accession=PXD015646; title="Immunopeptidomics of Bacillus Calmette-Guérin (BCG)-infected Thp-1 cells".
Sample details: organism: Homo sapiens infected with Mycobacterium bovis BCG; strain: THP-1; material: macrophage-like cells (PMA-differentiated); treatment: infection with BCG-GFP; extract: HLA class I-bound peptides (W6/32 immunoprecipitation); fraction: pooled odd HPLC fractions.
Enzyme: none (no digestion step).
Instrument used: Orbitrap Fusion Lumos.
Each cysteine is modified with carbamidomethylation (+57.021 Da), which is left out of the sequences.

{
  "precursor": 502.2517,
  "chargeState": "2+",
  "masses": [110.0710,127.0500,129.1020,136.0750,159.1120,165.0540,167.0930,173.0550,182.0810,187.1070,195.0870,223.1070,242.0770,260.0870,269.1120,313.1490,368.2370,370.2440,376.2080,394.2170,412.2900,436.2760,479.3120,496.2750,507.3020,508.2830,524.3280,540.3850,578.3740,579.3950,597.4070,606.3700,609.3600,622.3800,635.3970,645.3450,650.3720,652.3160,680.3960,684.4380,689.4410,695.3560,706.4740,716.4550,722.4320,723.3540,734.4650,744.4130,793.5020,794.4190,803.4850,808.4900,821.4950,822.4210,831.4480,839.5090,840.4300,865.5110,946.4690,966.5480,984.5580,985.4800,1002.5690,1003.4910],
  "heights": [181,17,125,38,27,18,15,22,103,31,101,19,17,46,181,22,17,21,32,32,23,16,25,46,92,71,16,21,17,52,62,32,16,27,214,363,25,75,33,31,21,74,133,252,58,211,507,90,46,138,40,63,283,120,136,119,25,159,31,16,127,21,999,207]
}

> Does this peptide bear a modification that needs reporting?
None.

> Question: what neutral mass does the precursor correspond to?
Computed: 1002.489 Da. Method: (m/z − 1.00728) × 2.

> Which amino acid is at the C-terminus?
The residue is tyrosine (Y).

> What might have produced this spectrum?
GDSVHRAVY
Conf.: high
Runners-up: none

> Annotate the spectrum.
* 645.3450 = y5+
* 723.3540 = b7+
* 1003.4910 = parent+
* 110.0710 = Imm-H
* 794.4190 = a8+
* 831.4480 = y7+
* 822.4210 = b8+
* 182.0810 = y1+
* 744.4130 = y6+
* 652.3160 = b6+
* 695.3560 = a7+
* 508.2830 = y4+
* 260.0870 = b3+
* 136.0750 = Imm-Y
* 946.4690 = y8+
* 173.0550 = b2+
* 242.0770 = b3-H2O+

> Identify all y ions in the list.
y1, y4, y5, y6, y7 and y8.

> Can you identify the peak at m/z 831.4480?
m/z 831.4480 corresponds to y7+, i.e. the last 7 residues (SVHRAVY), charge 1+.